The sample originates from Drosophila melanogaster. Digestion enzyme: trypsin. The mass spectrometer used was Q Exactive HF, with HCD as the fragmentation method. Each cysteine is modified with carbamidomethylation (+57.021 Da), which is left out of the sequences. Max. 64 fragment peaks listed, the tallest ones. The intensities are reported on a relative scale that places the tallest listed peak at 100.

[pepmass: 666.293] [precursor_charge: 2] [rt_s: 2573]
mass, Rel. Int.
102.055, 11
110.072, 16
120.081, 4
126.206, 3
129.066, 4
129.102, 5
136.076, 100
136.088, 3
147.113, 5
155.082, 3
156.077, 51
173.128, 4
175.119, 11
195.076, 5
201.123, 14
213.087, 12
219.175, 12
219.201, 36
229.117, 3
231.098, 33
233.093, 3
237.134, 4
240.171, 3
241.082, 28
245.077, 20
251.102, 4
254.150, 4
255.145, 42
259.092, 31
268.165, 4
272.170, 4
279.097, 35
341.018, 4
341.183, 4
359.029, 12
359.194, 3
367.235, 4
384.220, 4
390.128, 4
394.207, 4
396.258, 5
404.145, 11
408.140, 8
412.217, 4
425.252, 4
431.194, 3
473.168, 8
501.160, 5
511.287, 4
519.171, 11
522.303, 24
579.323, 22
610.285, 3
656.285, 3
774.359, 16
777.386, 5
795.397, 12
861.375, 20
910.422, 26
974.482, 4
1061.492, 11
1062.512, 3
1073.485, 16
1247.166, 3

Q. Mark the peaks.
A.
102.055	a1
110.072	Imm-H
136.076	Imm-Y
155.082	int(GP)
156.077	y1
231.098	a2
237.134	y2-H2O
241.082	b2-H2O
245.077	int(DE)
251.102	int(YD-CO)
255.145	y2
259.092	b2
268.165	int(PGI)
279.097	int(YD)
367.235	int(PGIV)
390.128	int(EYD-H2O)
404.145	b3-H2O
408.140	int(EYD)
425.252	y4
519.171	b4-H2O
522.303	y5
579.323	y6
777.386	y8-H2O
795.397	y8
910.422	y9
1073.485	y10

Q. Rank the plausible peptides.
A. EEYDESGPGIVH
Match confidence: 99%

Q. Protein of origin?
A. Actin-57B (Act57B, P53501), residues 361 to 372 (not unique: other genes encoding it, 2).